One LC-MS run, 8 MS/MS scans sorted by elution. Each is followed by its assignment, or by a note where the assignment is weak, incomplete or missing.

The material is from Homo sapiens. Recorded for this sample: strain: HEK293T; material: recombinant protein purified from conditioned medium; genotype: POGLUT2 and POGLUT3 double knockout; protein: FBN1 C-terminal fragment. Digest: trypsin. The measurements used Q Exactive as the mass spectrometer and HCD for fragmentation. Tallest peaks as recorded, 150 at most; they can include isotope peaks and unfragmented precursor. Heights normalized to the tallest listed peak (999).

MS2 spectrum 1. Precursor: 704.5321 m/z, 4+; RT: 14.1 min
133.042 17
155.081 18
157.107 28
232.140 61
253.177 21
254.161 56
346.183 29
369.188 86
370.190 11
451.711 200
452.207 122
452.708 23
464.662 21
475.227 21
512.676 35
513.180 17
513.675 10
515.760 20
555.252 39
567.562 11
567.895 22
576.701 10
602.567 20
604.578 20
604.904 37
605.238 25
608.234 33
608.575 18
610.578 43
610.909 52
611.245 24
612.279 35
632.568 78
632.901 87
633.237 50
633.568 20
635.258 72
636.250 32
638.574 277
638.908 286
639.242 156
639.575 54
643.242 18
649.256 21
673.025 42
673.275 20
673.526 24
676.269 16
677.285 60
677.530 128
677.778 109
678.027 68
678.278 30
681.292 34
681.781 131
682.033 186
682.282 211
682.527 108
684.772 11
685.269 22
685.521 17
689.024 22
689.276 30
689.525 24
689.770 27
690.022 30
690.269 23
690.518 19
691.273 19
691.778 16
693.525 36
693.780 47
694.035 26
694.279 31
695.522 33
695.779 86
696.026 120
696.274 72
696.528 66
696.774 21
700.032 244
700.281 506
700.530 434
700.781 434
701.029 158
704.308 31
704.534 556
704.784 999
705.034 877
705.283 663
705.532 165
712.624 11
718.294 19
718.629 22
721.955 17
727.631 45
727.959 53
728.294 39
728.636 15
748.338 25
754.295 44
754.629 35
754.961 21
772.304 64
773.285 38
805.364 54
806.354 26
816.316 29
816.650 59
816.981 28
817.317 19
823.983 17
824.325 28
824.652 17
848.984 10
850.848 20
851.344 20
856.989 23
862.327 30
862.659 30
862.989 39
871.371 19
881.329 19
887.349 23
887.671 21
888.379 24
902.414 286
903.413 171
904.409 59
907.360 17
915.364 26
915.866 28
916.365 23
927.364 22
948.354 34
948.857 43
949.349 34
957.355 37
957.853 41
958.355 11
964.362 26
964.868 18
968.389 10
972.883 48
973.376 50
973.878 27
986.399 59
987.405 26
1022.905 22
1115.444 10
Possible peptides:
1) RPDGEGC(+57.02)VDENEC(+57.02)QTKPGIC(+57.02)ENGR, carrying a calcium ion in place of two protons (+37.947 Da) at an undetermined site [fairly confident, 90%]
Observed mass: 2814.099 Da
Explained peaks: imm C(cam) 133.042; internal PG 155.081; y1-H2O+ 157.107; y2+ 232.140; b2+ 254.161; y3+ 346.183; b3+ 369.188; b3+ 13C 370.190; y8++ 451.711; y4+ 475.227; y9++ 515.760; b5+ 555.252; y14+++ 567.562; y15+++ 610.578; y15+++ 13C 610.909; y15+++ 13C2 611.245; b6+ 612.279; y5+ 635.258; b16+++ 638.574; b16+++ 13C 638.908; b16+++ 13C2 639.242; b16+++ 13C3 639.575; precursor-H2O++++ 700.032; precursor-NH3++++ 700.281; precursor-NH3++++ 13C 700.530; precursor-NH3++++ 13C2 700.781; precursor-NH3++++ 13C3 701.029; precursor++++ 704.534; precursor++++ 13C 704.784; precursor++++ 13C2 705.034; precursor++++ 13C3 705.283; b19+++ 727.631; y6+ 748.338; y19+++ 754.295; y19+++ 13C 754.629; y19+++ 13C2 754.961; b7+ 772.304; y7+ 805.364; y21+++ 816.316; y21+++ 13C 816.650; y21+++ 13C2 816.981; y21+++ 13C3 817.317; b21+++ 823.983; y14++ 850.848; y14++ 13C 851.344; b8+ 871.371; y8+ 902.414; y8+ 13C 903.413; y8+ 13C2 904.409; y15++ 915.364; y15++ 13C 915.866; y15++ 13C2 916.365; b16-H2O++ 948.354; b16-H2O++ 13C 948.857; b16++ 957.355; b16++ 13C 957.853; b16++ 13C2 958.355; y16-NH3++ 964.362; y16-NH3++ 13C 964.868; b9-H2O+ 968.389; y16++ 972.883; y16++ 13C 973.376; y16++ 13C2 973.878; b9+ 986.399; b9+ 13C 987.405; b10+ 1115.444

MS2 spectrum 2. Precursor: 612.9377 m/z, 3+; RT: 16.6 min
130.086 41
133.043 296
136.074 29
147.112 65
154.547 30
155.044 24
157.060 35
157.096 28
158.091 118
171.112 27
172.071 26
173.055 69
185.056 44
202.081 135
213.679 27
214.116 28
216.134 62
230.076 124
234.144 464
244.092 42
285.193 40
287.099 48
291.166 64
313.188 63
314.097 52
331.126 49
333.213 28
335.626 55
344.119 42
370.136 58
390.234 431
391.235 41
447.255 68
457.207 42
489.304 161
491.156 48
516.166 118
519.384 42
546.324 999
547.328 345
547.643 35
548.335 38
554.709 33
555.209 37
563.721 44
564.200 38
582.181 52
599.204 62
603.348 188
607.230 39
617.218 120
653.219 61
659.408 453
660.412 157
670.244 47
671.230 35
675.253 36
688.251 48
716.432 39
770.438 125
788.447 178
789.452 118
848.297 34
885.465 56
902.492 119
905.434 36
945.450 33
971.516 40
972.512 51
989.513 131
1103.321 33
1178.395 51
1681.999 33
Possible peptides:
1) (+57.02)-GDNGDTAC(+57.02)SNEIGVGVSK [tentative, 50%]
2) GDNGD(+57.02)TAC(+57.02)SNEIGVGVSK [doubtful, 20%]
The doubt is over which residue is modified.
Observed mass: 1835.791 Da
Explained peaks (first sequence): y1-NH3+ 130.086; imm C(cam) 133.043; y1+ 147.112; internal GV 157.096; internal IG 171.112; internal NG 172.071; internal GD 173.055; a2+ 202.081; internal GVG 214.116; y2-H2O+ 216.134; b2+ 230.076; y2+ 234.144; internal NE 244.092; internal DNG 287.099; internal GVGV 313.188; internal SNE 331.126; y3+ 333.213; b3+ 344.119; y4+ 390.234; y4+ 13C 391.235; y5+ 489.304; internal C(+57.02)SNE 491.156; b5+ 516.166; y6+ 546.324; y6+ 13C 547.328; y6+ 13C2 548.335; b6-H2O+ 599.204; b6+ 617.218; y7+ 659.408; y7+ 13C 660.412; b7-H2O+ 670.244; b7-NH3+ 671.230; b7+ 688.251; y8-H2O+ 770.438; y8+ 788.447; y8+ 13C 789.452; y9-NH3+ 885.465; y9+ 902.492; y10-H2O+ 971.516; y10+ 989.513; b11+ 1178.395

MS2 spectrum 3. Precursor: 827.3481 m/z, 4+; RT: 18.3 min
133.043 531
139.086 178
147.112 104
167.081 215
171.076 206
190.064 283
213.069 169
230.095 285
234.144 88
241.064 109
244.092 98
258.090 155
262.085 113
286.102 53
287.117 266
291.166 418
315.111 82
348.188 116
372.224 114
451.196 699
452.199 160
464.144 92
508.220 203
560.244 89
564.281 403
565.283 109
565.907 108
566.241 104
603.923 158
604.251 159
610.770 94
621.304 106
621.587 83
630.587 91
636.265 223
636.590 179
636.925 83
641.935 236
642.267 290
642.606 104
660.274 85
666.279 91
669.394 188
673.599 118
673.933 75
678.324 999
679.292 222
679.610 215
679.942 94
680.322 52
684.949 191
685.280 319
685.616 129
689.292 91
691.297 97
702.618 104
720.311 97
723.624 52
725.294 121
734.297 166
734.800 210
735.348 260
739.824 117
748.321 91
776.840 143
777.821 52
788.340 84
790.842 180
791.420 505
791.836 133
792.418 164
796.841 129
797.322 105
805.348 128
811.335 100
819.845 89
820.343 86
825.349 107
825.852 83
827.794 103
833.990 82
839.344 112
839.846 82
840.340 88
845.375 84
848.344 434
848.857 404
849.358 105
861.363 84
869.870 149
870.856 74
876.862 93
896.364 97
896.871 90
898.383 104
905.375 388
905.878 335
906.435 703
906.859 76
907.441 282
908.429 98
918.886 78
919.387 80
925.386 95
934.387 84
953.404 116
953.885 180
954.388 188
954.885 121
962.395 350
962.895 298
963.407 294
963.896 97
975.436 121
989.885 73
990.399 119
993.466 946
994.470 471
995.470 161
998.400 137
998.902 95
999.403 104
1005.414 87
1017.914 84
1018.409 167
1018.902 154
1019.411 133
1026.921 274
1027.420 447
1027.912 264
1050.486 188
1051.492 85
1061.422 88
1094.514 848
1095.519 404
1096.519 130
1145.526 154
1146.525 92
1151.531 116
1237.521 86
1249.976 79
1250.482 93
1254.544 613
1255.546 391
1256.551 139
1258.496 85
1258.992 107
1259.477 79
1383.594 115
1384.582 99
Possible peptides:
1) C(+57.02)PPGFTQHH(+57.02)TSC(+57.02)IDNNEC(+57.02)TSDINLC(+57.02)GSK [tentative, 50%]
2) C(+57.02)PPGFTQH(+57.02)HTSC(+57.02)IDNNEC(+57.02)TSDINLC(+57.02)GSK [doubtful, 35%]
The doubt is over which residue is modified.
Observed mass: 3305.363 Da
Explained peaks (first sequence): a1+ 133.043; y1+ 147.112; a2+ 230.095; y2+ 234.144; internal NE 244.092; b2+ 258.090; internal C(+57.02)T 262.085; y3+ 291.166; y4+ 451.196; y4+ 13C 452.199; internal C(+57.02)TSD 464.144; b9++ 560.244; y5+ 564.281; y5+ 13C 565.283; b14+++ 565.907; b14+++ 13C 566.241; b15+++ 603.923; b10++ 610.770; b16+++ 641.935; b16+++ 13C 642.267; b16+++ 13C2 642.606; b6+ 660.274; y6+ 678.324; b17+++ 684.949; b17+++ 13C 685.280; b17+++ 13C2 685.616; b12-H2O++ 725.294; b12++ 734.297; b12++ 13C 734.800; b7+ 788.340; b13++ 790.842; y7+ 791.420; y7+ 13C 792.418; y14-H2O++ 797.322; b14-H2O++ 839.344; b14-H2O++ 13C 839.846; b14-H2O++ 13C2 840.340; b14++ 848.344; b15-H2O++ 896.364; b15-H2O++ 13C 896.871; b15++ 905.375; b15++ 13C 905.878; y8+ 906.435; y8+ 13C 907.441; b8+ 925.386; b16-H2O++ 953.404; b16-NH3++ 953.885; b16-NH3++ 13C 954.388; b16-NH3++ 13C2 954.885; b16++ 962.395; b16++ 13C 962.895; y9+ 993.466; y9+ 13C 994.470; y9+ 13C2 995.470; b17-H2O++ 1017.914; b17-NH3++ 1018.409; b17-NH3++ 13C 1018.902; b17-NH3++ 13C2 1019.411; b17++ 1026.921; b17++ 13C 1027.420; y10+ 1094.514; y10+ 13C 1095.519; y10+ 13C2 1096.519; y11-NH3+ 1237.521; b21-NH3++ 1249.976; b21-NH3++ 13C 1250.482; y11+ 1254.544; y11+ 13C 1255.546; y11+ 13C2 1256.551; b21++ 1258.496; b21++ 13C 1258.992; y12+ 1383.594

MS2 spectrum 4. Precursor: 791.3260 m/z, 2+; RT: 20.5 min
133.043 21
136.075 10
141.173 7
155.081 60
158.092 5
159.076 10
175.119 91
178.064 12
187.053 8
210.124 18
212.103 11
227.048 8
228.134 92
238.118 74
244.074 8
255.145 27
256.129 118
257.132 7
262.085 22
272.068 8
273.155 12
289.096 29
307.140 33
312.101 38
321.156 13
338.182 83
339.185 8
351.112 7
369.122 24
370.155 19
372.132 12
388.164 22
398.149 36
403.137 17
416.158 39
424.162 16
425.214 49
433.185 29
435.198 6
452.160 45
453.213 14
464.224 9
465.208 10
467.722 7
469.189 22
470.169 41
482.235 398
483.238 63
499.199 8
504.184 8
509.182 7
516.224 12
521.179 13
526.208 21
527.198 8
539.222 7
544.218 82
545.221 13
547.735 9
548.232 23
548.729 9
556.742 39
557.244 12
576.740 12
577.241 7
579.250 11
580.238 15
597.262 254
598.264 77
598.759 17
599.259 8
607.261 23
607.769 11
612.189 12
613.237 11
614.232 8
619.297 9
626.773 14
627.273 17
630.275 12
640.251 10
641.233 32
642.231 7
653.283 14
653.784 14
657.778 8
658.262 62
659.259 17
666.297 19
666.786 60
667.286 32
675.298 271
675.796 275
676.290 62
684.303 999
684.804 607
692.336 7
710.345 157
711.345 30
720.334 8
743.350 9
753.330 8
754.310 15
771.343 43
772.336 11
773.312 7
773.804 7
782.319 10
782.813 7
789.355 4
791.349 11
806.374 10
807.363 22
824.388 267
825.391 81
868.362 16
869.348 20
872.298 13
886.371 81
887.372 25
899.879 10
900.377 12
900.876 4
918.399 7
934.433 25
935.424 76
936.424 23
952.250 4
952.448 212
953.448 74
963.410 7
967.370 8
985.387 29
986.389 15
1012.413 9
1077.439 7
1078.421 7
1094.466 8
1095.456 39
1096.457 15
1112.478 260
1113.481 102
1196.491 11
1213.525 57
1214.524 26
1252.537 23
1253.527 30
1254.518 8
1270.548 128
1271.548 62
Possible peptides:
1) C(+39.99)APGTC(+57.02)QNLDGSYR [leaning, 75%]
Observed mass: 1580.637 Da
Explained peaks: imm C(cam) 133.043; imm Y 136.075; internal PG 155.081; y1-NH3+ 158.092; internal GT 159.076; y1+ 175.119; a2+ 187.053; internal NL 228.134; internal PGT-H2O 238.118; internal TC(+57.02)-H2O 244.074; internal PGT 256.129; internal PGT 13C 257.132; internal TC(+57.02) 262.085; internal C(+57.02)Q 289.096; b3+ 312.101; y2-NH3+ 321.156; y2+ 338.182; y2+ 13C 339.185; b4-H2O+ 351.112; b4+ 369.122; internal C(+57.02)QN 403.137; internal PGTC(+57.02) 416.158; y3+ 425.214; b5-H2O+ 452.160; y4-H2O+ 464.224; y4-NH3+ 465.208; y8-H2O++ 467.722; b5+ 470.169; y4+ 482.235; y4+ 13C 483.238; internal TC(+57.02)QN 504.184; internal C(+57.02)QNL 516.224; internal PGTC(+57.02)Q 544.218; internal PGTC(+57.02)Q 13C 545.221; y9-H2O++ 547.735; y9-NH3++ 548.232; y9-NH3++ 13C 548.729; y9++ 556.742; y9++ 13C 557.244; y5-H2O+ 579.250; y5-NH3+ 580.238; y5+ 597.262; y5+ 13C 598.264; y10++ 607.261; b6-H2O+ 612.189; y11-H2O++ 626.773; y11-H2O++ 13C 627.273; internal PGTC(+57.02)QN 658.262; y12-H2O++ 675.298; y12-NH3++ 675.796; y12++ 684.303; y12++ 13C 684.804; y6-H2O+ 692.336; y6+ 710.345; y6+ 13C 711.345; precursor-H2O++ 782.319; y7-H2O+ 806.374; y7-NH3+ 807.363; y7+ 824.388; y7+ 13C 825.391; b8+ 872.298; y8-H2O+ 934.433; y8-NH3+ 935.424; y8-NH3+ 13C 936.424; y8+ 952.448; y8+ 13C 953.448; b9-H2O+ 967.370; b9+ 985.387; b9+ 13C 986.389; y9-H2O+ 1094.466; y9-NH3+ 1095.456; y9-NH3+ 13C 1096.457; y9+ 1112.478; y9+ 13C 1113.481; y10-NH3+ 1196.491; y10+ 1213.525; y10+ 13C 1214.524; y11-H2O+ 1252.537; y11-NH3+ 1253.527; y11+ 1270.548; y11+ 13C 1271.548

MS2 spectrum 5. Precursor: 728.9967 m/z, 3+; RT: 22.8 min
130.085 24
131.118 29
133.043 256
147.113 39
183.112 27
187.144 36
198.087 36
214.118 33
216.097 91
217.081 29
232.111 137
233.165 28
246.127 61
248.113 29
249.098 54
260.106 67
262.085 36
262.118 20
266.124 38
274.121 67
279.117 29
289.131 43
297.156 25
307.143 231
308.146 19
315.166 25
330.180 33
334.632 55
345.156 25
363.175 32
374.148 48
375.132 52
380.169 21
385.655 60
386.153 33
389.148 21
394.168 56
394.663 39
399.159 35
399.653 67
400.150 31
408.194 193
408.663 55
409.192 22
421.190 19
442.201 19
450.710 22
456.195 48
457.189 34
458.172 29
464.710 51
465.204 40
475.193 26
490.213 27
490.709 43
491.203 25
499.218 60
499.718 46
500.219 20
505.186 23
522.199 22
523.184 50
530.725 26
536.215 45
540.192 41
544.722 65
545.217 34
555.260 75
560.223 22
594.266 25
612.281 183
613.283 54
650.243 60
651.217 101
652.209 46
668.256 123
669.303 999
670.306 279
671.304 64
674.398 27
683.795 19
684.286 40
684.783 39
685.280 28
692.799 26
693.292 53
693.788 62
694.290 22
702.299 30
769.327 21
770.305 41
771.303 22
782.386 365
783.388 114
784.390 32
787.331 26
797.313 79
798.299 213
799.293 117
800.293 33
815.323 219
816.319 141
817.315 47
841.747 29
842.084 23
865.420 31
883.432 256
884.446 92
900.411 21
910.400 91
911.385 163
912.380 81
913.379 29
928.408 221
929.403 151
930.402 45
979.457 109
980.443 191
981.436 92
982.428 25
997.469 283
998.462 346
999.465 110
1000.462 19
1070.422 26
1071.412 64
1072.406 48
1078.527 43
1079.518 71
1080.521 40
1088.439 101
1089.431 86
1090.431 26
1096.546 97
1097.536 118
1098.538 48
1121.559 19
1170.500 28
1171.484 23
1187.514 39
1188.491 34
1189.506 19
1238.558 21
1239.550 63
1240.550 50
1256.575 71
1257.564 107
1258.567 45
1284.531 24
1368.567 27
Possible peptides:
1) QHNC(+57.02)QFLC(+57.02)VNTIGGFTC(+57.02)K picked at isotope +1 [fairly confident, 85%]
Matched intensity: 70%
Observed mass: 2183.968 Da (M+1 peak)
Order taken from the database: Q1-H2
Explained peaks: y1-NH3+ 130.085; imm C(cam) 133.043; y1+ 147.113; internal NT-H2O 198.087; internal VN 214.118; internal NT 216.097; internal C(+57.02)V-CO 232.111; internal LC(+57.02)-CO 246.127; b2-H2O+ 248.113; b2-NH3+ 249.098; internal C(+57.02)V 260.106; internal TC(+57.02) 262.085; internal GGF 262.118; b2+ 266.124; internal LC(+57.02) 274.121; y2-H2O+ 289.131; internal VNT-H2O 297.156; y2+ 307.143; y2+ 13C 308.146; internal VNT 315.166; b5++ 334.632; internal C(+57.02)VN 374.148; b3+ 380.169; b6-H2O++ 399.159; b6-NH3++ 399.653; y3+ 408.194; internal FLC(+57.02) 421.190; b7-NH3++ 456.195; b7++ 464.710; internal C(+57.02)VNT 475.193; b8-NH3++ 536.215; b4+ 540.192; b8++ 544.722; y4+ 555.260; y5+ 612.281; y5+ 13C 613.283; b5-H2O+ 650.243; b5+ 668.256; y6+ 669.303; y6+ 13C 670.306; y6+ 13C2 671.304; b11-H2O++ 692.799; b11-NH3++ 693.292; b11-NH3++ 13C 693.788; b11-NH3++ 13C2 694.290; y7+ 782.386; y7+ 13C 783.388; y7+ 13C2 784.390; a6+ 787.331; b6-H2O+ 797.313; b6-NH3+ 798.299; b6+ 815.323; y8-H2O+ 865.420; y8+ 883.432; a7+ 900.411; b7-H2O+ 910.400; b7-NH3+ 911.385; b7-NH3+ 13C 912.380; b7-NH3+ 13C2 913.379; b7+ 928.408; b7+ 13C 929.403; b7+ 13C2 930.402; y9-H2O+ 979.457; y9-NH3+ 980.443; y9+ 997.469; b8-H2O+ 1070.422; b8-NH3+ 1071.412; b8-NH3+ 13C 1072.406; y10-H2O+ 1078.527; y10-NH3+ 1079.518; y10-NH3+ 13C 1080.521; b8+ 1088.439; y10+ 1096.546; b9+ 1187.514; y11-H2O+ 1238.558; y11-NH3+ 1239.550; y11-NH3+ 13C 1240.550; y11+ 1256.575; b10-NH3+ 1284.531

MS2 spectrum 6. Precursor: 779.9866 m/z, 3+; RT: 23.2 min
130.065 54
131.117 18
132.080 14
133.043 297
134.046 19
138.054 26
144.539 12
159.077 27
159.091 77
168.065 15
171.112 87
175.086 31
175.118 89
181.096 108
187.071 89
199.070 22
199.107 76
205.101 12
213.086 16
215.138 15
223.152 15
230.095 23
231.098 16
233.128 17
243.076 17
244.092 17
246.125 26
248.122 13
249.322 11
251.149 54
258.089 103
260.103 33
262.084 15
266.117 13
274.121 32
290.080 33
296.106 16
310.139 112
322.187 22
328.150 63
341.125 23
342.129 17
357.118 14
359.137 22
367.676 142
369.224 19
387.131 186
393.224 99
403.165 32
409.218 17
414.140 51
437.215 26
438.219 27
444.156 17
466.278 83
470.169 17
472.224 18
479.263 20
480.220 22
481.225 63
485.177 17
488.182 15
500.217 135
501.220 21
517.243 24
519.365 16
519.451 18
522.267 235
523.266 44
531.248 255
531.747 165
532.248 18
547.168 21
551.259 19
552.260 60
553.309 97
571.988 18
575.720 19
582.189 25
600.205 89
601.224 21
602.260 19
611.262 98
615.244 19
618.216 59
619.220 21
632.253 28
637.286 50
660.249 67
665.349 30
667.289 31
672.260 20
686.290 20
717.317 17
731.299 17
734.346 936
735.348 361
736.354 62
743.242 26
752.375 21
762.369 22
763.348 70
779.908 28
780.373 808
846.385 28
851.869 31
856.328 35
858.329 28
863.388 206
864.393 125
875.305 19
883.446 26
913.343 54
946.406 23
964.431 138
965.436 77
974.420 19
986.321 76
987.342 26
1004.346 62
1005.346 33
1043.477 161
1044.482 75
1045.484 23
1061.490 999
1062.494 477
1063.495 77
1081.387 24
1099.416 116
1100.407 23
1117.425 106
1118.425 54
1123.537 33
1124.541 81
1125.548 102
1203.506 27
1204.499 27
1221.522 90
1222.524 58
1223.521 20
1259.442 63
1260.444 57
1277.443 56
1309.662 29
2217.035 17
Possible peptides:
1) GEGW(+15.99)GDPC(+57.02)ELC(+57.02)PTEPDEAFR [leaning, 70%]
Observed mass: 2336.938 Da
Explained peaks: imm C(cam) 133.043; imm C(cam) 13C 134.046; a2+ 159.077; imm W 159.091; internal PT-CO 171.112; y1+ 175.118; internal PT-H2O 181.096; b2+ 187.071; internal PT 199.107; internal DP 213.086; internal PC(+57.02)-CO 230.095; internal TE 231.098; b3+ 244.092; internal LC(+57.02)-CO 246.125; internal PC(+57.02) 258.089; internal GW(+15.99) 260.103; internal C(+57.02)E-CO 262.084; internal LC(+57.02) 274.121; internal C(+57.02)E 290.080; internal PTE-H2O 310.139; y2+ 322.187; internal PTE 328.150; internal C(+57.02)PT-H2O 341.125; internal EPD 342.129; internal C(+57.02)PT 359.137; y6++ 367.676; internal PC(+57.02)E 387.131; y3+ 393.224; internal C(+57.02)EL 403.165; internal LC(+57.02)PT 472.224; b5-H2O+ 485.177; internal C(+57.02)PTE 488.182; internal PC(+57.02)EL 500.217; internal PC(+57.02)EL 13C 501.220; y4+ 522.267; y4+ 13C 523.266; y9++ 531.248; y9++ 13C 531.747; y9++ 13C2 532.248; b6-H2O+ 600.205; y10-H2O++ 602.260; y10++ 611.262; b6+ 618.216; b6+ 13C 619.220; y5+ 637.286; internal PC(+57.02)ELC(+57.02) 660.249; y6-NH3+ 717.317; y6+ 734.346; y6+ 13C 735.348; y6+ 13C2 736.354; y14-H2O++ 851.869; y7+ 863.388; y7+ 13C 864.393; b8+ 875.305; y8+ 964.431; y8+ 13C 965.436; b9-H2O+ 986.321; b9+ 1004.346; b9+ 13C 1005.346; y9-H2O+ 1043.477; y9-H2O+ 13C 1044.482; y9-H2O+ 13C2 1045.484; y9+ 1061.490; y9+ 13C 1062.494; y9+ 13C2 1063.495; b10-H2O+ 1099.416; b10+ 1117.425; b10+ 13C 1118.425; y10-H2O+ 1203.506; y10-H2O+ 13C 1204.499; y10+ 1221.522; y10+ 13C 1222.524; y10+ 13C2 1223.521; b11-H2O+ 1259.442; b11-H2O+ 13C 1260.444; b11+ 1277.443

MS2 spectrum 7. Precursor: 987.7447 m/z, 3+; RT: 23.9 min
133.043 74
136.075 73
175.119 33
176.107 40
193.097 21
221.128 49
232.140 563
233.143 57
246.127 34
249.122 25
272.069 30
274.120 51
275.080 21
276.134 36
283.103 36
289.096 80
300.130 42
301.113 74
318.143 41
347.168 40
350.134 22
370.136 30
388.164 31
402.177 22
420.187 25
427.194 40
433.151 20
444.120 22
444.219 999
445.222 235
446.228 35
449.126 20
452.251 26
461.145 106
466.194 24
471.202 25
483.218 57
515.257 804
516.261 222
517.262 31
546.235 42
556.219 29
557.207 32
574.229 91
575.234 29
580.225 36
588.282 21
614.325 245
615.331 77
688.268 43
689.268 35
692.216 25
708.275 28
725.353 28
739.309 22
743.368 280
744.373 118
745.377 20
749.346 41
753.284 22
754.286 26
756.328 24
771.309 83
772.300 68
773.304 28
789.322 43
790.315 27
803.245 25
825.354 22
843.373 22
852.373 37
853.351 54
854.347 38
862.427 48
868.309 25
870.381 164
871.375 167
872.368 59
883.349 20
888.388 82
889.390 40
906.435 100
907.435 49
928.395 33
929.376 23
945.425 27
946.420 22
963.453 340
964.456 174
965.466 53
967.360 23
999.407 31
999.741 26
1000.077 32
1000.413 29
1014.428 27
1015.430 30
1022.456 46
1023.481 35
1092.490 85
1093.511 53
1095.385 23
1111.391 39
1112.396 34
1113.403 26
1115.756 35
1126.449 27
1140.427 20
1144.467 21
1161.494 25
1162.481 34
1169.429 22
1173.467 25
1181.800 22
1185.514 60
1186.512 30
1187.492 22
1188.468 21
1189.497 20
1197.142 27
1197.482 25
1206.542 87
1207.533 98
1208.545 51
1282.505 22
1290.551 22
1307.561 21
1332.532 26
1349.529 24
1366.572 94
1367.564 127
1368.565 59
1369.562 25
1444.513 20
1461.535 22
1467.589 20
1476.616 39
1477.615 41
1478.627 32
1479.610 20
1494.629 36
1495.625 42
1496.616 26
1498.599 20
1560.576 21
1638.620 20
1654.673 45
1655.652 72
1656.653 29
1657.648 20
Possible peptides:
1) N(+0.98)GQC(+57.02)INTVGSFQC(+57.02)QC(+57.02)NEGYEVAPDGR [leaning, 75%]
2) NGQ(+0.98)C(+57.02)INTVGSFQC(+57.02)QC(+57.02)NEGYEVAPDGR [doubtful, 10%]
The doubt is over which residue is modified.
Observed mass: 2960.212 Da
Explained peaks (first sequence): imm C(cam) 133.043; imm Y 136.075; y1+ 175.119; y2+ 232.140; y2+ 13C 233.143; internal C(+57.02)I-CO 246.127; internal C(+57.02)I 274.120; internal C(+57.02)N 275.080; internal FQ 276.134; b3-H2O+ 283.103; internal QC(+57.02) 289.096; b3+ 301.113; y3+ 347.168; internal EGY 350.134; internal C(+57.02)IN 388.164; internal QC(+57.02)I 402.177; internal GSFQ 420.187; y4-NH3+ 427.194; a4+ 433.151; b4-NH3+ 444.120; y4+ 444.219; y4+ 13C 445.222; y4+ 13C2 446.228; internal C(+57.02)QC(+57.02) 449.126; b4+ 461.145; y5+ 515.257; y5+ 13C 516.261; y5+ 13C2 517.262; a5+ 546.235; b5-H2O+ 556.219; b5-NH3+ 557.207; b5+ 574.229; b5+ 13C 575.234; y6+ 614.325; y6+ 13C 615.331; b6+ 688.268; b6+ 13C 689.268; y7-H2O+ 725.353; y13-NH3++ 739.309; y7+ 743.368; y7+ 13C 744.373; y7+ 13C2 745.377; b7-H2O+ 771.309; b7-NH3+ 772.300; b7-NH3+ 13C 773.304; b7+ 789.322; b8-H2O+ 870.381; y15-NH3++ 883.349; b8+ 888.388; b8+ 13C 889.390; y8+ 906.435; y8+ 13C 907.435; y9+ 963.453; y9+ 13C 964.456; y9+ 13C2 965.466; b10-H2O+ 1014.428; b10-H2O+ 13C 1015.430; y10+ 1092.490; b11-H2O+ 1161.494; b11-NH3+ 1162.481; y11+ 1206.542; b12-NH3+ 1290.551; b12+ 1307.561; y12-NH3+ 1349.529; y12+ 1366.572; y12+ 13C 1367.564; y12+ 13C2 1368.565; y12+ 13C3 1369.562; b13+ 1467.589; y13-H2O+ 1476.616; y13-NH3+ 1477.615; y13-NH3+ 13C 1478.627; y13+ 1494.629; y13+ 13C 1495.625; y13+ 13C2 1496.616; y14+ 1654.673

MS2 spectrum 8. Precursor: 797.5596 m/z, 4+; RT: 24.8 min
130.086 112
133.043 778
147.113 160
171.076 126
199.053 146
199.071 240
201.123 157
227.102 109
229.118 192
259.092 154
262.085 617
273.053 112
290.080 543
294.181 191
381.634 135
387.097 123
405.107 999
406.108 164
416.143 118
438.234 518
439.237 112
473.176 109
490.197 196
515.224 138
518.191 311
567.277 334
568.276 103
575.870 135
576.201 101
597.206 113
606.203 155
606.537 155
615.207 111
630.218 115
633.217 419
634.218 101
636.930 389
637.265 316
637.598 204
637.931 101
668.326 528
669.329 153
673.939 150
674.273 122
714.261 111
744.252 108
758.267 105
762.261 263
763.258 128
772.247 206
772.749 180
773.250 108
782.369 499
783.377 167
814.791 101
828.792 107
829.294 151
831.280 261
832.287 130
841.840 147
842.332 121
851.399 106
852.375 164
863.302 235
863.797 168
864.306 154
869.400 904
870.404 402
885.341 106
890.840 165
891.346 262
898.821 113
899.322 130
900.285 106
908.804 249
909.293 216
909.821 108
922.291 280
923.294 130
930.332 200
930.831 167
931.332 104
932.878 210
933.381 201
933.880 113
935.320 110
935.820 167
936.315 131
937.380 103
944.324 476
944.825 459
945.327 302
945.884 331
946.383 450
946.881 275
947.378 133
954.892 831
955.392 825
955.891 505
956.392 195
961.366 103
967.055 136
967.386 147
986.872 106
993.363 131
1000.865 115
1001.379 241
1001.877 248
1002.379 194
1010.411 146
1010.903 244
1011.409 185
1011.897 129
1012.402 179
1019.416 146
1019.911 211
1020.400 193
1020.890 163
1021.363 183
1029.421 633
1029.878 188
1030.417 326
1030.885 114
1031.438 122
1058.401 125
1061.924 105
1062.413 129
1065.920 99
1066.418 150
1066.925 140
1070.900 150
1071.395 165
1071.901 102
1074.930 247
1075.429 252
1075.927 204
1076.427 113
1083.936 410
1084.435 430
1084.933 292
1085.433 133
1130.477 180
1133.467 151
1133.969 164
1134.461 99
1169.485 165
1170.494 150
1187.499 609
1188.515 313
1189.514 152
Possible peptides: none found
Observed mass: 3186.209 Da